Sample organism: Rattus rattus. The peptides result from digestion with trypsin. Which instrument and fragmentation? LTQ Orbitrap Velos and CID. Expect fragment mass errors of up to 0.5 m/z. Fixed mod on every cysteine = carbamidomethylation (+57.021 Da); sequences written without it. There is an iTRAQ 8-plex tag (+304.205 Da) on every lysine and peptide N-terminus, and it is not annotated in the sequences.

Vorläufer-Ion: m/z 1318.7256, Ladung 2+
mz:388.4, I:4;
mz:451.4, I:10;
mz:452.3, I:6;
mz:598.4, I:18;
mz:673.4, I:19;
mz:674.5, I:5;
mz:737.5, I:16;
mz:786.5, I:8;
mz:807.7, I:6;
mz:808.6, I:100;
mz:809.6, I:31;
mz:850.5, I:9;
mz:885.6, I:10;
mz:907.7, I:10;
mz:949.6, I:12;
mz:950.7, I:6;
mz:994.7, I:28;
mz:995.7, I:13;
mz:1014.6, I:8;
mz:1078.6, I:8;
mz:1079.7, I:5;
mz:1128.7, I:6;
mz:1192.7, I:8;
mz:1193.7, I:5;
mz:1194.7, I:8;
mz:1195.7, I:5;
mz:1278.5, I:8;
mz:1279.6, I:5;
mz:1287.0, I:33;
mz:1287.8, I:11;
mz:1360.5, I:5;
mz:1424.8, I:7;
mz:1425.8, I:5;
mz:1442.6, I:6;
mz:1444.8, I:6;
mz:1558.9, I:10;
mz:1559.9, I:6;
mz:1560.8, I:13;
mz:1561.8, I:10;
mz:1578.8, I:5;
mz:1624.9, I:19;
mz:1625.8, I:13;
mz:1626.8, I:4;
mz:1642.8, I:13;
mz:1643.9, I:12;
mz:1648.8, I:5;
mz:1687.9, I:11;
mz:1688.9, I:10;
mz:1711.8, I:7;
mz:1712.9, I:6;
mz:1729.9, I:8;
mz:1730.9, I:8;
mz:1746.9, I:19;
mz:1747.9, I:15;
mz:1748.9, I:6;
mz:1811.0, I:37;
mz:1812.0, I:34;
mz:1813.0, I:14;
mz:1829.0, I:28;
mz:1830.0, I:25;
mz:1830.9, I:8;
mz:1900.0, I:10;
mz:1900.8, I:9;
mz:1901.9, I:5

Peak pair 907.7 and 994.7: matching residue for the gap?
The gap is 87.0, which matches serine (S), residue mass 87.0.

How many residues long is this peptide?
The peptide is 18 residues long.

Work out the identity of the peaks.
mz,ion
451.4,y1
598.4,y2
737.5,b4
808.6,y4
809.6,y4+i
850.5,b5
907.7,y5
949.6,b6
994.7,y6
995.7,y6+i
1078.6,b7
1079.7,b7+i
1192.7,b8
1193.7,b8+i
1194.7,y8
1195.7,y8+i
1424.8,b10-H2O
1442.6,b10
1444.8,y10
1558.9,y11
1559.9,y11+i
1624.9,b12-H2O
1642.8,b12
1643.9,b12+i
1687.9,y12
1688.9,y12+i
1711.8,b13-H2O
1729.9,b13
1730.9,b13+i
1811.0,b14-H2O
1812.0,b14-H2O+i
1829.0,b14
1830.0,b14+i
1900.0,y14
1900.8,y14+i

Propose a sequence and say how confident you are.
M(+15.99)VADLVENSYSISVPIFK
How sure: very strong
Other contenders: none found

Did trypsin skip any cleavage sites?
It has none.

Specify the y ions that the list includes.
y1, y2, y4, y5, y6, y8, y10, y11, y12 and y14.

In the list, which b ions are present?
b4, b5, b6, b7, b8, b10, b12, b13 and b14.

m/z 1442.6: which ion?
You are looking at b10 at m/z 1442.6, which corresponds to the first 10 residues (MVADLVENSY), charge 1+.